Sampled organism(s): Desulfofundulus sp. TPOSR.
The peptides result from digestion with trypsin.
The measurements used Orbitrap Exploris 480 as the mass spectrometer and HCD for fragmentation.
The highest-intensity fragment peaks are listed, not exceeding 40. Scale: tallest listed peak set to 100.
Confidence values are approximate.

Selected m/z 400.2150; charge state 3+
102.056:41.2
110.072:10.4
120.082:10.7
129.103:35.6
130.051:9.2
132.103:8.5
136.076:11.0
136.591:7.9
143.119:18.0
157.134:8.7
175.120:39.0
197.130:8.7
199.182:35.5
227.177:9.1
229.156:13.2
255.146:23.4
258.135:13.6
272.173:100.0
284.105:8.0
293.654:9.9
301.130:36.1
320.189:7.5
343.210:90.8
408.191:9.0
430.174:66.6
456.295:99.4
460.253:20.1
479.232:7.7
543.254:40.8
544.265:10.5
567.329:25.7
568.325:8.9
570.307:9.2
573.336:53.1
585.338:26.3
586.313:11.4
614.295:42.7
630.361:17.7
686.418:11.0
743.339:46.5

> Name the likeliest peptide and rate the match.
{"YHELAELAPR": "near certain"}

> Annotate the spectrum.
272.173 is y2 | 456.295 is y4 | 343.210 is y3 | 430.174 is b3 | 743.339 is b6 | 614.295 is b5 | 102.056 is immonium E | 543.254 is b4 | 175.120 is y1 | 301.130 is b2 | 585.338 is y5 | 567.329 is y5-H2O | 255.146 is y2-NH3 | 136.076 is immonium Y | 110.072 is immonium H | 136.591 is y2++

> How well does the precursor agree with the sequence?
A theoretical m/z of 400.2120 puts the error at +7.5 ppm.

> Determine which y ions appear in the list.
y1, y2, y3, y4 and y5.